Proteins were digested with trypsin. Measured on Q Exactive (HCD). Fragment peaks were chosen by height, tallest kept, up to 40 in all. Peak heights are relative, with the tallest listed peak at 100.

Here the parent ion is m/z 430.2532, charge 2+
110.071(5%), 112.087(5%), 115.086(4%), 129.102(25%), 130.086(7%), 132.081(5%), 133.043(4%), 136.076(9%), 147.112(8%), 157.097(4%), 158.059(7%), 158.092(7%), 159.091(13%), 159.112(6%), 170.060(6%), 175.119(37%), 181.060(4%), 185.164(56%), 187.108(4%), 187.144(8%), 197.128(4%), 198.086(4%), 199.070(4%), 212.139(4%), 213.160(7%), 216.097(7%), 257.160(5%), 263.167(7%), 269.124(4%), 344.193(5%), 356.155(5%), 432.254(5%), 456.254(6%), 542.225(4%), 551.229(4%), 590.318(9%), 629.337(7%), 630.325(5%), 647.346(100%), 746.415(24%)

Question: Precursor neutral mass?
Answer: 858.492 Da, which is the difference m/z − 1.00728 multiplied by 2.

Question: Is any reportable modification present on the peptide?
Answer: No, nothing to report.

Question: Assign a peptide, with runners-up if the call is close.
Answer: IVGGTASVR - confident, 99%

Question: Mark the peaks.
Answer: 112.087 [R-NH3 immonium], 129.102 [internal VG-CO], 157.097 [internal VG], 158.092 [y1-NH3], 159.112 [internal SV-CO], 175.119 [y1], 185.164 [a2], 187.108 [internal SV], 198.086 [internal GGT-H2O], 213.160 [b2], 216.097 [internal GGT], 257.160 [y2-NH3], 344.193 [y3-NH3], 432.254 [y4], 590.318 [y6], 629.337 [y7-H2O], 630.325 [y7-NH3], 647.346 [y7], 746.415 [y8]

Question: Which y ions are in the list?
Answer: y1, y4, y6, y7 and y8.

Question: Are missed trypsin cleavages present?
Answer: No.